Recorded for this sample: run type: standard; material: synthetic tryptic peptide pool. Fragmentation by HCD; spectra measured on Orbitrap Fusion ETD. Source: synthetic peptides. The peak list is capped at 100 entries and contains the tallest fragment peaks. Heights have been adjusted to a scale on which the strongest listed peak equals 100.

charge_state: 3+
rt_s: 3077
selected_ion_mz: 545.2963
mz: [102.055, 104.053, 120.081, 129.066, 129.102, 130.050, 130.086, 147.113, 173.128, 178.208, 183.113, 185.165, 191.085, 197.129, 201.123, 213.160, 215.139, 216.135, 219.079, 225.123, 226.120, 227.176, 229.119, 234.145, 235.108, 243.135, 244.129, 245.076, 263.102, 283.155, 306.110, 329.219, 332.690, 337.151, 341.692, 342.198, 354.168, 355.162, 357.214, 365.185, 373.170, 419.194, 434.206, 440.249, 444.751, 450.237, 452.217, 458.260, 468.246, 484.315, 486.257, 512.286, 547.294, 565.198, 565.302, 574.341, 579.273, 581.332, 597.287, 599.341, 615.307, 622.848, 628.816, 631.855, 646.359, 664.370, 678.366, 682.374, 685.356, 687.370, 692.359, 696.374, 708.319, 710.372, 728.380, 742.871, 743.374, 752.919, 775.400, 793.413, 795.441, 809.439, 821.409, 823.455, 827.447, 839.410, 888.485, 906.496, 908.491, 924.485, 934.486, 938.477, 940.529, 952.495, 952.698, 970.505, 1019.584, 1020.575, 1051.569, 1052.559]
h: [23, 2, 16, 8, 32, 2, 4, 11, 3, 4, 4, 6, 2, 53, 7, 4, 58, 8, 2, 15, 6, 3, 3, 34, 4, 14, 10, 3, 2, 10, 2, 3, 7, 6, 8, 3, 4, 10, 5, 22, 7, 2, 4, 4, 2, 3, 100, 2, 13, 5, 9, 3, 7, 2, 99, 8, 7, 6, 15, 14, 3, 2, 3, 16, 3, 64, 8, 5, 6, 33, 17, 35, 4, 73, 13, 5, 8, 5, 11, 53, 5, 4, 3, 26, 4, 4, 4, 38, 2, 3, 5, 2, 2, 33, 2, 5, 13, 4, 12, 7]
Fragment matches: {"y4": 452.22, "y5": 565.30, "b6-H2O": 710.37, "y6": 664.37, "a2": 215.14, "y7": 793.41, "y8": 906.50, "y12(2+)": 696.37, "y2": 234.15, "y12-H2O(2+)": 687.37, "b8-H2O": 952.50, "y1-H2O": 129.10, "b7-H2O": 823.46, "a1": 102.06, "y3": 365.19, "b12-NH3(2+)": 692.36, "y11(2+)": 631.86, "b5-H2O": 597.29, "b2-H2O": 225.12, "b2": 243.14, "y9": 1019.58, "b6": 728.38, "b9-H2O": 1051.57, "y1": 147.11, "y7-H2O": 775.40, "internal-EDK-H2O": 355.16, "y5(2+)": 283.16, "internal-DK": 244.13, "internal-IEDK": 486.26, "y10(2+)": 574.34, "y2-H2O": 216.14, "y6(2+)": 332.69, "b9-NH3": 1052.56, "y5-H2O": 547.29, "internal-LS": 201.12, "internal-EDK": 373.17, "internal-VL-CO": 185.17, "internal-KILE": 484.32, "b8": 970.51, "internal-DKI": 357.21, "y13(2+)": 752.92, "internal-LS-H2O": 183.11, "y4-H2O": 434.21, "b3-H2O": 354.17, "internal-VL": 213.16, "y9 13C": 1020.58, "y8-H2O": 888.49, "y1-NH3": 130.09, "internal-EV": 229.12, "y6-H2O": 646.36, "internal-ED": 245.08, "internal-LEV": 342.20, "internal-IL": 227.18, "internal-LS-CO": 173.13, "internal-LSMS": 419.19, "y8-H2O(2+)": 444.75, "internal-SM": 219.08, "internal-SM-CO": 191.09, "imm. M": 104.05, "internal-SMS": 306.11, "y11-H2O(2+)": 622.85}
Plausible peptides:
1. EIEDKILEVLSMSK, high
Calculated mass: 1632.8644 Da
Share of listed intensity explained: 81%
Cleavages seen: 13 of 13
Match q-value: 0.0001
Observed mass: 1632.867 Da